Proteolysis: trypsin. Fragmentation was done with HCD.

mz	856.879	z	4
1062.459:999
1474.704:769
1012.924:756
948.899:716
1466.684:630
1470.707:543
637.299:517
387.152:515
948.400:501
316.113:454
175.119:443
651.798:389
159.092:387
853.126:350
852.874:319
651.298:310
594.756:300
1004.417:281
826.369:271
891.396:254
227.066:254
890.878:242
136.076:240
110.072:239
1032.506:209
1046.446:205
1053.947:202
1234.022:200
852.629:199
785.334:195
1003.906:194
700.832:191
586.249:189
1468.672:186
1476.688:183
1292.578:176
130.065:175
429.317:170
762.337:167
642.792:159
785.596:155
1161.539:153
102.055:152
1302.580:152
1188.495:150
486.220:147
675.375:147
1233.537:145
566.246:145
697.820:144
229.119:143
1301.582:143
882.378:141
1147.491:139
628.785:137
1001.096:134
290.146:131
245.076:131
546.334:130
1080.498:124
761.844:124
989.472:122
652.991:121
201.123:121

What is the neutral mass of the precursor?
3423.487 Da, found by subtracting 1.00728 from the m/z and multiplying the difference by 4.

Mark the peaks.
102.055	imm E
110.072	imm H
136.076	imm Y
159.092	imm W
175.119	y1
201.123	int(VE-CO)
227.066	int(ED-H2O)
229.119	int(VE)
245.076	int(ED)
290.146	y2
546.334	y4
566.246	b9(2+)
586.249	b10-NH3(2+)
594.756	b10(2+)
642.792	b11-NH3(2+)
651.298	b11(2+)
651.798	b11(2+) iso1
675.375	y5
700.832	b12(2+)
761.844	y12(2+)
826.369	y13(2+)
852.629	prec-NH3(4+)
852.874	prec-NH3(4+) iso1
853.126	prec-NH3(4+) iso2
882.378	y14-NH3(2+)
890.878	y14(2+)
948.400	y15(2+)
948.899	y15(2+) iso1
1003.906	y16-H2O(2+)
1004.417	y16-NH3(2+)
1012.924	y16(2+)
1032.506	y8
1046.446	y26(3+)
1053.947	y17-NH3(2+)
1062.459	y17(2+)
1147.491	y19(2+)
1161.539	y9
1188.495	b10
1233.537	y21(2+)
1292.578	y10
1301.582	b11
1302.580	b11 iso1

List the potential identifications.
{"WTHDKYQGDGIVEDEEETMENNEEKKDR": "99%"}

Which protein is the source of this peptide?
Bcl-2-associated transcription factor 1 (BCLAF1, Q9NYF8), residues 887 to 914.